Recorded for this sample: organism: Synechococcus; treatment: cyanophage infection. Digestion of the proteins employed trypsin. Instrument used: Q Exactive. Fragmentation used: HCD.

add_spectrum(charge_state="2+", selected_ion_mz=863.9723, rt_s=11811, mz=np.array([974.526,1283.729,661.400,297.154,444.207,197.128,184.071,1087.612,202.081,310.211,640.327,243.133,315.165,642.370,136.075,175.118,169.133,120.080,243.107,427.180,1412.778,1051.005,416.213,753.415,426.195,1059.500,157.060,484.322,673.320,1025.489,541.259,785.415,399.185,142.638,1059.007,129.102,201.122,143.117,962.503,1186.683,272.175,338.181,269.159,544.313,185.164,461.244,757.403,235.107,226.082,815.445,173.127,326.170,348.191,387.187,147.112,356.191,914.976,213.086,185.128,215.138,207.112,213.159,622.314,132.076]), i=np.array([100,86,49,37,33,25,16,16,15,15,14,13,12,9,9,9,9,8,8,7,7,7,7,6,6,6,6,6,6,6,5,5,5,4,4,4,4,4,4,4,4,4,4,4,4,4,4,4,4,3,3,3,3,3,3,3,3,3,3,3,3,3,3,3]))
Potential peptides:
- (cam)-GSLEPVIPTDPLIYR [0.65]
Measured neutral mass: 1725.930 Da
Annotation: y1 175.118, y2 338.181, y5 661.400, y8 974.526, y9 1087.612, y9++ 544.313, y10 1186.683, y11 1283.729, y11++ 642.370, y12 1412.778, b2 202.081, b3 315.165, b4 444.207, b5 541.259, b6 640.327, b7 753.415, b2-H2O 184.071, b3-H2O 297.154, b4-H2O 426.195, b6-H2O 622.314, a4 416.213, int(PV-CO) 169.133, int(SL-CO) 173.127, int(VI-CO) 185.164, int(PV) 197.128, int(SL) 201.122, int(DP) 213.086, int(VI) 213.159, int(LE-CO) 215.138, int(LE) 243.133, int(PVI) 310.211, int(EPV) 326.170, immonium Y 136.075